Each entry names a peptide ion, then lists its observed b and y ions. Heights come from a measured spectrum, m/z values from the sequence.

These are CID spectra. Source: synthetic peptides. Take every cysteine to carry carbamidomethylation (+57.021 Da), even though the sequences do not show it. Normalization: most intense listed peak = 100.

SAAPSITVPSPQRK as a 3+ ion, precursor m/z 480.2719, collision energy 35
147.113[0.2] "y1"
152.111[0.1] "y2²⁺"
159.076[13.0] "b2"
216.140[0.1] "y3²⁺"
230.114[16.2] "b3"
264.666[0.2] "y4²⁺"
303.214[0.1] "y2"
308.182[0.2] "y5²⁺"
327.166[0.6] "b4"
356.709[2.4] "y6²⁺"
406.243[0.7] "y7²⁺"
414.198[0.3] "b5"
456.767[3.0] "y8²⁺"
513.309[1.6] "y9²⁺"
527.282[0.5] "b6"
528.325[0.5] "y4"
556.825[5.2] "y10²⁺"
605.351[100.0] "y11²⁺"
628.330[0.5] "b7"
640.870[72.0] "y12²⁺"
646.852[1.5] "b13²⁺"
676.388[2.2] "y13²⁺"
712.410[1.8] "y6"
727.398[0.2] "b8"
811.478[0.1] "y7"
911.483[0.1] "b10"
912.526[0.1] "y8"
1025.610[0.1] "y9"

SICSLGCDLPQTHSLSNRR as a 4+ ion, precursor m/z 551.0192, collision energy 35
166.114[0.1] "y2²⁺"
175.119[0.4] "y1"
178.103[0.1] "y4³⁺"
201.123[4.0] "b2"
215.798[0.1] "y5³⁺"
223.135[0.1] "y3²⁺"
244.809[0.2] "y6³⁺"
290.495[0.2] "y7³⁺"
323.193[0.2] "y5²⁺"
324.177[0.2] "y8³⁺"
331.220[0.3] "y2"
361.154[2.7] "b3"
366.709[0.3] "y6²⁺"
366.864[0.3] "y9³⁺"
399.215[2.6] "y10³⁺"
435.239[0.7] "y7²⁺"
436.909[13.7] "y11³⁺"
445.263[0.4] "y3"
448.186[0.5] "b4"
475.252[1.3] "y12³⁺"
532.295[7.0] "y4"
561.270[0.5] "b5"
585.297[4.5] "y15³⁺"
598.318[11.3] "y10²⁺"
614.308[21.0] "y16³⁺"
618.292[0.9] "b6"
645.379[1.4] "y5"
654.860[5.4] "y11²⁺"
667.651[100.0] "y17³⁺"
676.319[1.0] "b18³⁺"
712.374[7.1] "y12²⁺"
732.411[0.9] "y6"
735.329[0.4] "b13²⁺"
778.845[0.8] "b14²⁺"
792.389[1.1] "y13²⁺"
820.900[5.5] "y14²⁺"
835.387[0.2] "b15²⁺"
869.470[0.2] "y7"
877.442[2.1] "y15²⁺"
878.903[0.6] "b16²⁺"
893.349[2.0] "b8"
970.518[0.2] "y8"
1006.433[0.1] "b9"
1057.515[0.1] "y18²⁺"
1556.683[0.1] "b14"

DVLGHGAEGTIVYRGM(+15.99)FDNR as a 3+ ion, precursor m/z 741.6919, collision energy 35
215.103[1.8] "b2"
276.132[0.9] "y4²⁺"
289.162[55.8] "y2"
290.148[10.2] "b6²⁺"
325.666[0.3] "b7²⁺"
328.187[2.3] "b3"
385.208[2.4] "b4"
390.188[0.7] "b8²⁺"
404.189[1.7] "y3"
456.211[0.7] "y7²⁺"
469.222[1.2] "b10²⁺"
522.267[18.2] "b5"
551.257[1.8] "y4"
575.299[0.6] "b12²⁺"
579.289[9.6] "b6"
643.819[7.4] "y10²⁺"
650.326[10.8] "b7"
656.830[2.5] "b13²⁺"
694.343[4.0] "y11²⁺"
698.293[4.6] "y5"
722.854[13.8] "y12²⁺"
734.881[2.5] "b14²⁺"
755.314[4.7] "y6"
763.392[1.5] "b15²⁺"
779.368[6.3] "b8"
787.375[17.0] "y13²⁺"
822.894[20.7] "y14²⁺"
836.390[1.6] "b9"
836.909[2.0] "b16²⁺"
851.404[100.0] "y15²⁺"
910.443[6.2] "b17²⁺"
911.415[2.1] "y7"
919.934[29.8] "y16²⁺"
937.437[13.1] "b10"
1004.987[18.0] "y18²⁺"
1024.978[4.1] "b19²⁺"
1050.521[1.9] "b11"
1054.521[0.4] "y19²⁺"
1074.479[0.6] "y8"
1149.590[3.9] "b12"
1173.547[0.1] "y9"
1286.631[0.6] "y10"
1312.653[0.8] "b13"

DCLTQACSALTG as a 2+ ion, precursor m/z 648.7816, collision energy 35
276.065[35.7] "b2"
290.171[9.9] "y3"
361.208[6.0] "y4"
389.149[21.1] "b3"
448.240[28.7] "y5"
490.197[23.5] "b4"
608.271[92.0] "y6"
618.255[100.0] "b5"
679.308[41.1] "y7"
689.292[40.6] "b6"
807.367[21.6] "y8"
849.323[36.5] "b7"
908.414[16.3] "y9"
936.355[9.4] "b8"
1007.392[25.1] "b9"
1021.498[5.0] "y10"
1120.476[51.6] "b10"

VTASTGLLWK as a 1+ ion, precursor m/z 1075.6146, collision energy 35
333.192[12.8] "y2"
359.193[5.3] "b4"
446.276[53.6] "y3"
460.240[3.5] "b5"
517.262[5.0] "b6"
559.360[26.0] "y4"
616.382[58.2] "y5"
630.346[30.6] "b7"
717.429[58.9] "y6"
743.430[50.5] "b8"
804.461[75.2] "y7"
875.499[83.9] "y8"
929.509[100.0] "b9"
976.546[16.7] "y9"

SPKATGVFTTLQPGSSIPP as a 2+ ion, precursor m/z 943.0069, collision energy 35
384.224[1.0] "b4"
413.239[0.8] "y4"
552.308[0.6] "b11²⁺"
557.293[1.6] "y6"
641.362[5.8] "b7"
654.346[24.1] "y7"
736.891[0.9] "b15²⁺"
780.407[1.9] "b16²⁺"
782.404[23.3] "y8"
788.430[5.1] "b8"
836.949[35.0] "b17²⁺"
885.475[33.3] "b18²⁺"
889.478[7.3] "b9"
895.488[11.0] "y9"
899.491[3.2] "y18²⁺"
990.525[1.7] "b10"
1097.584[5.0] "y11"
1103.609[12.1] "b11"
1231.668[33.9] "b12"
1244.652[5.6] "y12"
1328.721[3.4] "b13"
1400.742[2.2] "y14"
1559.806[3.6] "b16"
1672.891[100.0] "b17"

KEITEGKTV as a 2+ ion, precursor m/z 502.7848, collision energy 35
219.134[25.3] "y2"
236.642[0.3] "b4²⁺"
258.145[4.2] "b2"
267.150[0.2] "y5²⁺"
301.163[1.2] "b5²⁺"
329.674[0.9] "b6²⁺"
347.229[1.3] "y3"
371.229[13.1] "b3"
374.216[0.2] "y7²⁺"
393.721[4.3] "b7²⁺"
404.250[22.6] "y4"
438.737[1.4] "y8²⁺"
444.245[52.8] "b8²⁺"
472.277[9.6] "b4"
533.293[6.8] "y5"
601.319[20.4] "b5"
634.341[19.5] "y6"
658.341[8.1] "b6"
747.425[24.8] "y7"
786.436[100.0] "b7"
876.467[36.3] "y8"
887.483[0.8] "b8"

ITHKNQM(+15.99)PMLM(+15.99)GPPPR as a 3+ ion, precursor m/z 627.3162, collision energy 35
175.119[0.5] "y1"
185.116[13.1] "y3²⁺"
215.139[5.0] "b2"
233.642[5.7] "y4²⁺"
262.153[10.3] "y5²⁺"
272.172[15.2] "y2"
297.672[3.7] "b5²⁺"
335.671[5.7] "y6²⁺"
352.198[18.6] "b3"
361.701[6.9] "b6²⁺"
369.224[23.7] "y3"
392.213[9.3] "y7²⁺"
435.219[7.7] "b7²⁺"
457.733[44.0] "y8²⁺"
466.277[55.4] "y4"
480.293[25.6] "b4"
506.259[25.3] "y9²⁺"
523.299[67.5] "y5"
549.265[45.0] "b9²⁺"
579.777[49.8] "y10²⁺"
594.336[30.7] "b5"
643.806[7.7] "y11²⁺"
670.334[51.4] "y6"
679.325[48.6] "b11²⁺"
700.828[12.2] "y12²⁺"
707.836[28.8] "b12²⁺"
722.394[13.2] "b6"
756.362[12.8] "b13²⁺"
764.875[73.0] "y13²⁺"
783.418[38.9] "y7"
804.888[53.1] "b14²⁺"
833.405[100.0] "y14²⁺"
853.415[92.0] "b15²⁺"
869.430[11.7] "b7"
883.929[17.2] "y15²⁺"
914.459[29.0] "y8"
966.483[8.0] "b8"
1011.511[19.4] "y9"
1097.523[5.5] "b9"
1158.547[1.6] "y10"
1286.605[1.0] "y11"
1357.642[0.4] "b11"
1400.648[0.4] "y12"
1414.664[1.3] "b12"

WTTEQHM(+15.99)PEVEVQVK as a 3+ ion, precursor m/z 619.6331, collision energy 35
237.158[0.1] "y4²⁺"
246.181[0.9] "y2"
288.134[7.9] "b2"
301.679[0.3] "y5²⁺"
351.213[1.1] "y6²⁺"
374.240[1.9] "y3"
389.182[0.5] "b3"
392.175[0.8] "b6²⁺"
415.735[0.3] "y7²⁺"
464.261[18.0] "y8²⁺"
465.692[7.9] "b7²⁺"
473.308[6.2] "y4"
514.219[0.9] "b8²⁺"
518.225[14.8] "b4"
537.779[2.7] "y9²⁺"
578.740[4.9] "b9²⁺"
602.351[36.0] "y5"
628.274[1.6] "b10²⁺"
646.283[1.0] "b5"
670.337[9.3] "y11²⁺"
692.796[1.2] "b11²⁺"
701.419[19.0] "y6"
734.859[11.9] "y12²⁺"
742.330[0.5] "b12²⁺"
783.342[5.5] "b6"
785.383[100.0] "y13²⁺"
806.359[1.5] "b13²⁺"
830.462[1.5] "y7"
835.906[27.4] "y14²⁺"
855.893[7.1] "b14²⁺"
927.515[15.7] "y8"
930.377[3.8] "b7"
1027.430[0.3] "b8"
1074.550[0.8] "y9"
1156.473[0.1] "b9"
1211.609[0.2] "y10"
1255.541[0.1] "b10"
1339.667[0.1] "y11"
1384.584[0.1] "b11"
1468.710[0.1] "y12"
1483.652[0.1] "b12"